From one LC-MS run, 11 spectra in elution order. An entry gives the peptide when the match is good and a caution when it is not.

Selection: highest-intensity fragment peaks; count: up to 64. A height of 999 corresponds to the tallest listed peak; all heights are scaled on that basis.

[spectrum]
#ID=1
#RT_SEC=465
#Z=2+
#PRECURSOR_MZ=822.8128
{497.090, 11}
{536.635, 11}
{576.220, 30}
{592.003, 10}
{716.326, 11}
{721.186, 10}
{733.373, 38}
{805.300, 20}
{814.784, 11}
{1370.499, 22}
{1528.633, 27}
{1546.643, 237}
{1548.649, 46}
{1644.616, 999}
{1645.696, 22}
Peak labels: no assignments
Possible sequences: unassigned

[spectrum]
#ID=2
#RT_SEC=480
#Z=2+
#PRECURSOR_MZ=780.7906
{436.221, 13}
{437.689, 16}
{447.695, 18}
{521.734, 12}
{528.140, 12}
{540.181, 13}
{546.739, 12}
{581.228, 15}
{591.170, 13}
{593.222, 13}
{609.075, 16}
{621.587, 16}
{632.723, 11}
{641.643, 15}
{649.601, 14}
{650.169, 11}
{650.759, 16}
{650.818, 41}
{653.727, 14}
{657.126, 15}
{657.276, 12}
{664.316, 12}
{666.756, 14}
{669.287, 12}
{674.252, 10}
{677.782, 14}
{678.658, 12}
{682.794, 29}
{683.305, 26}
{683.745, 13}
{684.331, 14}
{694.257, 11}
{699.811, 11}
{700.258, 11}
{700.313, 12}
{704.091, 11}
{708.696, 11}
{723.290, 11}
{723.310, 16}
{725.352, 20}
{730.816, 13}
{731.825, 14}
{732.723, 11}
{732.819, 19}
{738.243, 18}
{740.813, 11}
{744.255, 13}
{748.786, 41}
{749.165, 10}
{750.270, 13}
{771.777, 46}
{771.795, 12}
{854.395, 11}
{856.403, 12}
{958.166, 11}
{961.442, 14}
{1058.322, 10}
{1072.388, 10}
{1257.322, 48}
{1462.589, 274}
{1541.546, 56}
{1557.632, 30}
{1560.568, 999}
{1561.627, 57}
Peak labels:
ion	m/z
y4	436.221
y7	725.352
y8	854.395
b4	540.181
b6-98	738.243
parent-64(2+)	748.786
parent-18(2+)	771.777
parent	1560.568
Possible sequences: {"S[+79.9663]RSES[+79.9663]ETSTM[+15.9949]AAK": "leaning, 65%", "SRS[+79.9663]ES[+79.9663]ETSTM[+15.9949]AAK": "doubtful, 20%", "none of these": "doubtful, 15%"}
Too few site-determining ions to place the modification firmly.

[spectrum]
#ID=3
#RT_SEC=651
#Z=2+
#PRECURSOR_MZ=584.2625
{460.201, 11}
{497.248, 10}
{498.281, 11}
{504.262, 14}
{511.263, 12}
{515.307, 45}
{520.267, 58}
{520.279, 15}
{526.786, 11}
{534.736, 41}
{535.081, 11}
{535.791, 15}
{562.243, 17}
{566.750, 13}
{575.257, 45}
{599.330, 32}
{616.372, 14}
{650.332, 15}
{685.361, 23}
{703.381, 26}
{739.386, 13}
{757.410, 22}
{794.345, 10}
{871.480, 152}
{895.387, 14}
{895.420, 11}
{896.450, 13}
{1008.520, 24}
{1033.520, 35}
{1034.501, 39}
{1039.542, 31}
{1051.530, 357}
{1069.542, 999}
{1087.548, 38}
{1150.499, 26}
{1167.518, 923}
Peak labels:
ion	m/z
y4	515.307
y6	703.381
y8	871.480
y4-17	498.281
y5-17	599.330
y6-18	685.361
y7-17	757.410
b9-98	895.420
parent-18(2+)	575.257
parent	1167.518
Possible sequences: {"[+42.0106]-SS[+79.9663]PASTPSRR": "tentative, 55%", "[+42.0106]-S[+79.9663]SPASTPSRR": "doubtful, 30%"}
Too few site-determining ions to place the modification firmly.

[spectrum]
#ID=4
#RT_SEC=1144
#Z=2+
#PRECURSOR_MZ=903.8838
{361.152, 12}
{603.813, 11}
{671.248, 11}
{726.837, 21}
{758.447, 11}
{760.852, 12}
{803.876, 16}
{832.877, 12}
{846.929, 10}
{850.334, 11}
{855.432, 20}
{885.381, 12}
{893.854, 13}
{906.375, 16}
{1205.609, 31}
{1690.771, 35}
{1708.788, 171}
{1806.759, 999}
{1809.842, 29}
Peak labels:
ion	m/z
y7	758.447
y12	1205.609
y15-98(2+)	760.852
parent	1806.759
Possible sequences: {"STS[+79.9663]MDSGSSESPASLKR": "tentative, 40%", "S[+79.9663]TSMDSGSSESPASLKR": "doubtful, 5%", "none of these": "tentative, 55%"}
Too few site-determining ions to place the modification firmly.

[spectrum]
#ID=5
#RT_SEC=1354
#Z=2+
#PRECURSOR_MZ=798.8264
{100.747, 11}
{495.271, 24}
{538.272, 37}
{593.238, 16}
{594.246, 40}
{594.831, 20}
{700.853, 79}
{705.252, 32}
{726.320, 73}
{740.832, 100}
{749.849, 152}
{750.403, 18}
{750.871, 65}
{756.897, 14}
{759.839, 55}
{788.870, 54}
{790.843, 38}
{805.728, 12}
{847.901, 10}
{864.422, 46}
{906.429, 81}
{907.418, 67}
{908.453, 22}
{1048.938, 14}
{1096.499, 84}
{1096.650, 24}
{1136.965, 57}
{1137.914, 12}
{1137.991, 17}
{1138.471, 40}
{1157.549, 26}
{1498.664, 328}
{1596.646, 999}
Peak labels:
ion	m/z
y4	538.272
y8	906.429
b5-98	593.238
parent-98(2+)	749.849
parent	1596.646
Possible sequences: {"RS[+79.9663]SLS[+79.9663]PPSSAYER": "doubtful, 30%", "RSS[+79.9663]LS[+79.9663]PPSSAYER": "doubtful, 25%", "none of these": "tentative, 45%"}
Too few site-determining ions to place the modification firmly.

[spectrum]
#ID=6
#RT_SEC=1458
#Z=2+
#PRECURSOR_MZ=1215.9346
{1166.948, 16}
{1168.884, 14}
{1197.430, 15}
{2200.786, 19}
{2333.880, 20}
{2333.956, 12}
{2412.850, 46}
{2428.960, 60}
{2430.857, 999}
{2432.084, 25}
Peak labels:
ion	m/z
y19	2200.786
parent-98(2+)	1166.948
parent	2430.857
Possible sequences: {"ETWDTAEEDSGTDSEY[+79.9663]DESGK": "doubtful, 20%", "ETWDTAEEDSGTDSEYDES[+79.9663]GK": "doubtful, 15%", "ETWDTAEEDSGTDS[+79.9663]EYDESGK": "doubtful, 10%", "ETWDTAEEDS[+79.9663]GTDSEYDESGK": "doubtful, 5%", "none of these": "tentative, 50%"}
Too few site-determining ions to place the modification firmly.

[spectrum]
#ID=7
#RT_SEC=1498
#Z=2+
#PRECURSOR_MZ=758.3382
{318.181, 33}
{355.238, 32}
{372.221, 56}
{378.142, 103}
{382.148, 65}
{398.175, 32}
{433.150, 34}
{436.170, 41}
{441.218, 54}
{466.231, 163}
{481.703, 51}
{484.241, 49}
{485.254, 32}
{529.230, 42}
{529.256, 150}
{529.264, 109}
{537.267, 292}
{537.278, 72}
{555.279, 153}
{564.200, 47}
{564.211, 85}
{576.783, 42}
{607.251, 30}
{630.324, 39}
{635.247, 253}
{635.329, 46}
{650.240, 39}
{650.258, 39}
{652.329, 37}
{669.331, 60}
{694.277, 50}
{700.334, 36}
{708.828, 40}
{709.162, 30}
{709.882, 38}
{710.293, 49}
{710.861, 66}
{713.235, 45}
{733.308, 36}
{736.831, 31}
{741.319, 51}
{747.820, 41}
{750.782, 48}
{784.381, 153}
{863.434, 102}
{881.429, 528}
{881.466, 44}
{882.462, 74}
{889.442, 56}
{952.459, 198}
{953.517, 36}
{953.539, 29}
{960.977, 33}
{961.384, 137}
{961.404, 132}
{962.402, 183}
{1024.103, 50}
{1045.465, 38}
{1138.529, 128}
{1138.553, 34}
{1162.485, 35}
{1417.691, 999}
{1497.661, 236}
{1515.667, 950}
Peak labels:
ion	m/z
y4	529.256
y7	784.381
y8	881.429
y8(2+)	441.218
y9	952.459
y11	1138.529
b3	378.142
b5	564.211
b6	635.247
b5-98	466.231
b6-98	537.267
b10-98	889.442
a6	607.251
parent	1515.667
Possible sequences: {"S[+79.9663]PLGEAPPGTPPC[+57.0215]R": "fairly confident, 90%"}
Precursor mass error: +2.0 ppm; Share of listed intensity explained: 45%; Bond coverage: 5 of 13

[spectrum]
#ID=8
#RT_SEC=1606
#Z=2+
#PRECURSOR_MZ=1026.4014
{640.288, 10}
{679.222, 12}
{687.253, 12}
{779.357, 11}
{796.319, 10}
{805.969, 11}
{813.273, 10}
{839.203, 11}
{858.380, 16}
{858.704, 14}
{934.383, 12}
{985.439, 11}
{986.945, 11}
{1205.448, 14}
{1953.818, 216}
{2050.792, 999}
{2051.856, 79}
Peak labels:
ion	m/z
b6-18	687.253
Possible sequences: {"VAS[+79.9663]ETHSEGS[+79.9663]EYEELPK": "doubtful, 15%", "VAS[+79.9663]ETHSEGSEY[+79.9663]EELPK": "doubtful, 10%", "VAS[+79.9663]ETHS[+79.9663]EGSEYEELPK": "doubtful, 10%", "VAS[+79.9663]ET[+79.9663]HSEGSEYEELPK": "doubtful, 5%", "none of these": "tentative, 60%"}
Too few site-determining ions to place the modification firmly.

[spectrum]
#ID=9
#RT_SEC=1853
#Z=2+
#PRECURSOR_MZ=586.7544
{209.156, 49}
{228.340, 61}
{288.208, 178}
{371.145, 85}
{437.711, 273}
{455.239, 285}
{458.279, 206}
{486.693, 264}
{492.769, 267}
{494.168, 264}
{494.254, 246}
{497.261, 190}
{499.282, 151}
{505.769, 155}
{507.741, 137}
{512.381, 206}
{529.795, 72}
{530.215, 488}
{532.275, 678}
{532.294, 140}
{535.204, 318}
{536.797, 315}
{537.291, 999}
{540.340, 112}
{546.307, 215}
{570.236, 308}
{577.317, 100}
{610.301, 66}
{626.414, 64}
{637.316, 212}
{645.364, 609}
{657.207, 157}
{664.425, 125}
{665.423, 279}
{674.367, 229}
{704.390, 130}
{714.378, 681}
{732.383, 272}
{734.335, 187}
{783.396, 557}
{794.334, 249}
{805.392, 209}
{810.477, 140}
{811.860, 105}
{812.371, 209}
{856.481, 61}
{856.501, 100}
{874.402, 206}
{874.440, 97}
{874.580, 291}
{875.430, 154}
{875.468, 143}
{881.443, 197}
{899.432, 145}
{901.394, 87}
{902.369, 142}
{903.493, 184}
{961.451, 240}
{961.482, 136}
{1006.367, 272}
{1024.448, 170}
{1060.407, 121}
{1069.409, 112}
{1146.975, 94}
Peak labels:
ion	m/z
y2	288.208
y4	532.275
y5	645.364
y7(2+)	486.693
y8(2+)	530.215
y6-98	714.378
y6-18	794.334
y7-98	874.402
y7-98(2+)	437.711
y8-98	961.451
Possible sequences: {"LSC[+57.0215]S[+79.9663]LEDLR": "confident, 98%"}
Precursor mass error: -0.2 ppm; Share of listed intensity explained: 27%; Bond coverage: 5 of 8

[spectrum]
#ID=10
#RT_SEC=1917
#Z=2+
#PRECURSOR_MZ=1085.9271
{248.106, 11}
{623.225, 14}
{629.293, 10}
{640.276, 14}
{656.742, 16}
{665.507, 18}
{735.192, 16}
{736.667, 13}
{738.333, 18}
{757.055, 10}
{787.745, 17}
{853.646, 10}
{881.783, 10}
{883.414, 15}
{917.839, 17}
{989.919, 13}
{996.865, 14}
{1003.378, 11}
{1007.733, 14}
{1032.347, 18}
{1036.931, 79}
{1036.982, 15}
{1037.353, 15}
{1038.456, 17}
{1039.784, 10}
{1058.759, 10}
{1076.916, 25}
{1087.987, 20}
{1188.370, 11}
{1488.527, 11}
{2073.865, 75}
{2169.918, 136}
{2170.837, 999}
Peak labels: no assignments
Possible sequences: unidentified

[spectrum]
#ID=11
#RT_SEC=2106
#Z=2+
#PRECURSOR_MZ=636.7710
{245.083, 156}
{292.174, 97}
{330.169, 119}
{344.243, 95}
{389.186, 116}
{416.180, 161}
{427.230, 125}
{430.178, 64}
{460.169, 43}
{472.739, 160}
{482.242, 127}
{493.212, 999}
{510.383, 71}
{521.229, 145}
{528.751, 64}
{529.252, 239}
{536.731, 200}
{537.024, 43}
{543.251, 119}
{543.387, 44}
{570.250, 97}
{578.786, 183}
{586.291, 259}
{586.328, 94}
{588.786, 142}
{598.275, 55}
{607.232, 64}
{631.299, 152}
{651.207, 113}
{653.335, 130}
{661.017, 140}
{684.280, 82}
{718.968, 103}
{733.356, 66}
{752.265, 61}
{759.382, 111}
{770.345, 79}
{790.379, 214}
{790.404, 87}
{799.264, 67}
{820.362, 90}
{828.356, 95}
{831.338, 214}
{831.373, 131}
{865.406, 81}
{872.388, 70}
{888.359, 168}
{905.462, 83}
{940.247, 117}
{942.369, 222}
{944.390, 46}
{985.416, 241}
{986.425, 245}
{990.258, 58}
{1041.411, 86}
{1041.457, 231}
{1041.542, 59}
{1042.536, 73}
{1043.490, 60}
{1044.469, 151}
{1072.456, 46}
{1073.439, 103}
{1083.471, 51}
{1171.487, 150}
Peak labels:
ion	m/z
y5	684.280
y6	831.338
y6(2+)	416.180
y7	888.359
y8	985.416
y8(2+)	493.212
y9	1072.456
y9(2+)	536.731
y5-98	586.291
y6-98	733.356
y7-98	790.379
SPGF internal	389.186
y8 isotope	986.425
Possible sequences: {"EASPGFSWS[+79.9663]PK": "fairly confident, 85%", "EASPGFS[+79.9663]WSPK": "doubtful, 15%"}
Too few site-determining ions to place the modification firmly.
Precursor mass error: +4.0 ppm; Share of listed intensity explained: 36%; Bond coverage: 5 of 10

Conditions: Taxonomy: Homo sapiens. Recorded for this sample: strain: HEK293T; material: cell lysate; extract: TiO2 phosphopeptide enrichment. The protein sample was treated with trypsin for digestion.